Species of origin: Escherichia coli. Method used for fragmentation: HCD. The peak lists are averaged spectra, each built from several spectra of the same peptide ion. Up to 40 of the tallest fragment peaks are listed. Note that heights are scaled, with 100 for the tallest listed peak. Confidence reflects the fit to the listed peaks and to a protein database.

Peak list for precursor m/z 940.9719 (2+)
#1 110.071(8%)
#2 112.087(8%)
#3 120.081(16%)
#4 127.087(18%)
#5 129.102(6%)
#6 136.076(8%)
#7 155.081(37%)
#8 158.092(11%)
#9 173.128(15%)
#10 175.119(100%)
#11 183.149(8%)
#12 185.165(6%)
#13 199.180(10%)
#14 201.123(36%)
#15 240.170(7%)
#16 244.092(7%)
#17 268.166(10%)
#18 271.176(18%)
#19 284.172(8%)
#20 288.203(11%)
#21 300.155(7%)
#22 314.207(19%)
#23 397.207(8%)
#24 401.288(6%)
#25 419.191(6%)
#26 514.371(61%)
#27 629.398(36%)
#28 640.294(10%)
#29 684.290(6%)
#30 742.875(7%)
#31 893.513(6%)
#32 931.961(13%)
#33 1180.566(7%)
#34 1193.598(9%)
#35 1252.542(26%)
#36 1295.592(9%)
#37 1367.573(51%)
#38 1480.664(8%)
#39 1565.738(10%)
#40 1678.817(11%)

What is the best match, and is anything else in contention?
#1 GPIEFSNQELDDLIIR with a sodium ion in place of a proton (+21.982 Da); the site is not settled (99%)

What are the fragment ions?
112.087 → imm(R-NH3)
120.081 → imm(F)
127.087 → a2+
155.081 → b2+
158.092 → y1-NH3+
175.119 → y1+
240.170 → a3+
268.166 → b3+
271.176 → y2-NH3+
288.203 → y2+
397.207 → b4+
401.288 → y3+
514.371 → y4+
629.398 → y5+
742.875 → y12++
931.961 → parent-H2O++
1252.542 → b11+
1367.573 → b12+
1480.664 → b13+

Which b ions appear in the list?
b2, b3, b4, b11, b12 and b13.

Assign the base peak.
The annotation at m/z 175.119 is y1+, which stands for the last residue (R), charge 1+.

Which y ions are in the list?
y1, y2, y3, y4, y5 and y12.

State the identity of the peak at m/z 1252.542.
The ion observed at m/z 1252.542 is b11+. It represents the first 11 residues (GPIEFSNQELD), charge 1+.